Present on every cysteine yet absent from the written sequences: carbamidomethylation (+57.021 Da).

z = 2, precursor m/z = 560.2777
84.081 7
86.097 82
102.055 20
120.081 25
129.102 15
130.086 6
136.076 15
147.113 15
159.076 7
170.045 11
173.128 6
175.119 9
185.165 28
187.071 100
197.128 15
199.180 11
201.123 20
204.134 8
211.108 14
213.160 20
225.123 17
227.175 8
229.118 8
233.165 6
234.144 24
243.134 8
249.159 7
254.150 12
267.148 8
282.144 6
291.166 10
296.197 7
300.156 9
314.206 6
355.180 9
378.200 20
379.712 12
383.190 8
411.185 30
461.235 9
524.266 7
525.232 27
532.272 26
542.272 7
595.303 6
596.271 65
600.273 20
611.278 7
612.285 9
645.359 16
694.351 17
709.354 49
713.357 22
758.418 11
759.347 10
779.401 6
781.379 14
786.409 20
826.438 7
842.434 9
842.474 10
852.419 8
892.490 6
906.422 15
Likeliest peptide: (-17.03)-QLGELAM(+15.99)SSGK [high, 90%]
Modifications: cyclisation to pyroglutamate on the N-terminus and oxidation on M7 | Calculated monoisotopic mass: 1118.5278 Da | Share of listed intensity explained: 47% | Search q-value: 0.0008 | Observed mass: 1118.541 Da
Annotated peaks:
84.081 → K-NH3 immonium
86.097 → L/I immonium
102.055 → E immonium
129.102 → y1-H2O
130.086 → y1-NH3
147.113 → y1
197.128 → a2
204.134 → y2
225.123 → b2
254.150 → a3
282.144 → b3
291.166 → y3
300.156 → internal LGE
355.180 → y7^2
378.200 → y4
383.190 → a4
411.185 → b4
461.235 → y5-CH4SO
524.266 → b5
525.232 → y5
532.272 → y6-CH4SO
595.303 → b6
596.271 → y6
645.359 → y7-CH4SO
709.354 → y7

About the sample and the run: Species: Arabidopsis thaliana. Sample details: strain: Col-0; material: root; treatment: biotin 150 µM, 1 h; extract: streptavidin pull-down of biotinylated proteins. Proteins were proteolysed with trypsin. Instrument for these spectra: Q Exactive HF. Fragments with a clear isotope pattern were recalculated as singly charged ions.